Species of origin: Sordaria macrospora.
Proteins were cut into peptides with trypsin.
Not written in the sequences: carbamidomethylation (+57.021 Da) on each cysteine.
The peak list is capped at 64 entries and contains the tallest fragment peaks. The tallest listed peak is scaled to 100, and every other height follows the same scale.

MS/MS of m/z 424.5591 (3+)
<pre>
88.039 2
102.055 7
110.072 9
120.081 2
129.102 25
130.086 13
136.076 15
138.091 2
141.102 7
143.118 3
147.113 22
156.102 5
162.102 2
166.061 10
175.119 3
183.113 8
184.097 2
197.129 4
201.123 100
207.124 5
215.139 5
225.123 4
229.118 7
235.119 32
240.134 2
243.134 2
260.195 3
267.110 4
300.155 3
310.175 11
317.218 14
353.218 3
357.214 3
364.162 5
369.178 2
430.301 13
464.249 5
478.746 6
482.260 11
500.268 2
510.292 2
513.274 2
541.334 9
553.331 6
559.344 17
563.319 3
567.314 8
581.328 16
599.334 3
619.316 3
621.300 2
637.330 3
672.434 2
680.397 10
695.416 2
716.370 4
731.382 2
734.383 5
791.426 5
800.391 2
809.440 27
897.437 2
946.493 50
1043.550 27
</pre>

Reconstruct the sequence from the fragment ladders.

The precursor ion (m/z 424.5591, charge 3+) has a neutral mass of 1270.655 Da.

The y series is read from the C-terminus and starts from water plus a proton (19.018):
y1 147.113: +128.095 = K
y2 310.175: +163.062 = Y
y4 510.292: +200.117 = tentatively L/I + S, or T + V, order unknown
y5 567.314: +57.022 = G
y6 680.397: +113.083 = L/I
y7 809.440: +129.043 = E
y8 946.493: +137.053 = H
y9 1043.550: +97.057 = P
Intact peptide (MH+) less the final y ion: 228.11 = tentatively D + L/I, or E + V, or M + P, order unknown

Result: <gap 228.11>PHELG<gap 200.117>YK, incomplete where a mass is shown. L is written for L/I.

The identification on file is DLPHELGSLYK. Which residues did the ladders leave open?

228.11: DL, 228.111 by calculation
200.117: SL, 200.116 by calculation
Its calculated mass is 1270.656 Da, and the precursor gives 1270.655.

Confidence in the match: 99%
Fragment matches:
- 147.113: y1
- 310.175: y2
- 510.292: y4
- 567.314: y5
- 680.397: y6
- 809.440: y7
- 946.493: y8
- 1043.550: y9
- 229.118: b2
- 129.102: y1-H2O
- 130.086: y1-NH3
- 791.426: y7-H2O
- 513.274: y9-H2O++
- 88.039: a1
- 201.123: a2
- 207.124: int(PH-CO)
- 235.119: int(PH)
- 267.110: int(HE)
- 300.155: int(ELG)
- 364.162: int(PHE)
- 621.300: int(PHELGS)
- 102.055: immonium E
- 110.072: immonium H
- 136.076: immonium Y
Looks chimeric with: EIKEVIELGLK, 3+, precursor 424.26. Ions: b2 243.134, y2 260.195, y3 317.218, y4 430.301, b4 500.268, y5 559.344